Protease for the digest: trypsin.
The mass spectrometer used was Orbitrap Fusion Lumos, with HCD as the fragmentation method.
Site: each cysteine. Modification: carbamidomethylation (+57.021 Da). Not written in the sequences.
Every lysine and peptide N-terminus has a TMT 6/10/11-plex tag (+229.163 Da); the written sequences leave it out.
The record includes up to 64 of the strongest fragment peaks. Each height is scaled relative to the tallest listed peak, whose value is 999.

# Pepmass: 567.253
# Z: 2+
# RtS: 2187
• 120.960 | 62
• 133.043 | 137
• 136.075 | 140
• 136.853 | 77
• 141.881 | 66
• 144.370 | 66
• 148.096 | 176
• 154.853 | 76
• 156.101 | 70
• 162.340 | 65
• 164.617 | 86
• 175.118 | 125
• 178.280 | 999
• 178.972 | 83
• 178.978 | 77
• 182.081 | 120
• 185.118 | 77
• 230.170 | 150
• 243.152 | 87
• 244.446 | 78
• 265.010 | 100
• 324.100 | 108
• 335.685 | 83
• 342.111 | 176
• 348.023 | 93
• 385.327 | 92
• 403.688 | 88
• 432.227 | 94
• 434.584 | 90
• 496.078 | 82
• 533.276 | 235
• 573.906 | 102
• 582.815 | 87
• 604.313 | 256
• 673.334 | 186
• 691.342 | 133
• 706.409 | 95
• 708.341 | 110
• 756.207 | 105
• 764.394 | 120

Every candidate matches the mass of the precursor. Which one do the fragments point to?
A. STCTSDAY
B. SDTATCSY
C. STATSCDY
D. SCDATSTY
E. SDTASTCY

Candidate E, SDTASTCY. Matched b and y ion counts: 1 for A, 4 for B, 1 for C, 1 for D and 6 for E.

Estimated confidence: very high
Fragment ions: 133.043 = C(cam) immonium, 136.075 = Y immonium, 182.081 = y1, 230.170 = tag ion, 324.100 = y2-H2O, 342.111 = y2, 432.227 = b2, 533.276 = b3, 604.313 = b4, 673.334 = b5-H2O, 691.342 = b5